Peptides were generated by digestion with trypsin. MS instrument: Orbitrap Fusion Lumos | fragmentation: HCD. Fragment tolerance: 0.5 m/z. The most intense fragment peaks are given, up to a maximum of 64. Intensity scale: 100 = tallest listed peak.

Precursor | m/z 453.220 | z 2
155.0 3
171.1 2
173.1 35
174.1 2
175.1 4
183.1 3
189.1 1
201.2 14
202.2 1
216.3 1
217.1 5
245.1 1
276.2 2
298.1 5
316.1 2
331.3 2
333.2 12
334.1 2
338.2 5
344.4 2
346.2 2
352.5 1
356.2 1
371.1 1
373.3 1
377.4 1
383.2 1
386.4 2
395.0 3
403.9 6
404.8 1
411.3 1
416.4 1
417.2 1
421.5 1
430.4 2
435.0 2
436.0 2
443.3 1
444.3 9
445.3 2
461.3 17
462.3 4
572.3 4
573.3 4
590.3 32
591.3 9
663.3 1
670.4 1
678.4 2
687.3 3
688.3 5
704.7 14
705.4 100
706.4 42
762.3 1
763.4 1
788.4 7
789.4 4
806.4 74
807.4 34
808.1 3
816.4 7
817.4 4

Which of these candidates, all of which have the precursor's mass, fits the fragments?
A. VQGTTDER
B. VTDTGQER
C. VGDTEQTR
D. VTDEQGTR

D, sequence VTDEQGTR.

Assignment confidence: confident
Marked peaks: 175.1 = y1, 333.2 = y3, 461.3 = y4, 590.3 = y5, 705.4 = y6, 806.4 = y7, 403.9 = y7++, 201.2 = b2, 316.1 = b3, 572.3 = y5-H2O, 687.3 = y6-H2O, 688.3 = y6-NH3, 788.4 = y7-H2O, 183.1 = b2-H2O, 298.1 = b3-H2O, 173.1 = a2, 462.3 = y4 isotope, 591.3 = y5 isotope, 706.4 = y6 isotope, 807.4 = y7 isotope